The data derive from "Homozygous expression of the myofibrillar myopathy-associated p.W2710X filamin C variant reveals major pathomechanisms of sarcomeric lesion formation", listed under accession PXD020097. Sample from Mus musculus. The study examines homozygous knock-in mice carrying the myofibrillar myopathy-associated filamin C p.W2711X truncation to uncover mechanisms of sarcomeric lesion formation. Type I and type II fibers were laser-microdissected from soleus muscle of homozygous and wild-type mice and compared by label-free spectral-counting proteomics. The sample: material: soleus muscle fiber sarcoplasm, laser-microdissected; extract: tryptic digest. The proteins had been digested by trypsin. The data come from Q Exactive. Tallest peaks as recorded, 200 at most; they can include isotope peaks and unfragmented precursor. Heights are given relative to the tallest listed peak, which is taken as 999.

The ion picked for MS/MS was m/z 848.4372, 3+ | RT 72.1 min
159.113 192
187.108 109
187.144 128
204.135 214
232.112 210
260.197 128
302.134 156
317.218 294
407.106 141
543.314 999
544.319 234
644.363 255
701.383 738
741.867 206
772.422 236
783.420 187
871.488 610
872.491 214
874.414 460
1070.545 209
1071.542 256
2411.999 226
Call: SVDVTEKDPVTLEC[+57.0215]VVAGTPELK[+57.0215]
How sure: 25%
Not ruled out: SVDVTEKDPVTLEC[+57.0215]VVAGTPE[+57.0215]LK [15%]
Same sequence; the site is what is uncertain.
Measured neutral mass: 2542.290 Da
Peak identities under the best match:
- y4, 543.314
- y6, 701.383
- y8, 871.488
- b8, 874.414
- y2, 317.218
- b10 iso1, 1071.542
- y5, 644.363
- y7, 772.422
- y4 iso1, 544.319
- y8 iso1, 872.491
- y1, 204.135
- b10, 1070.545
- y2²⁺, 159.113
- b3, 302.134
- b2, 187.108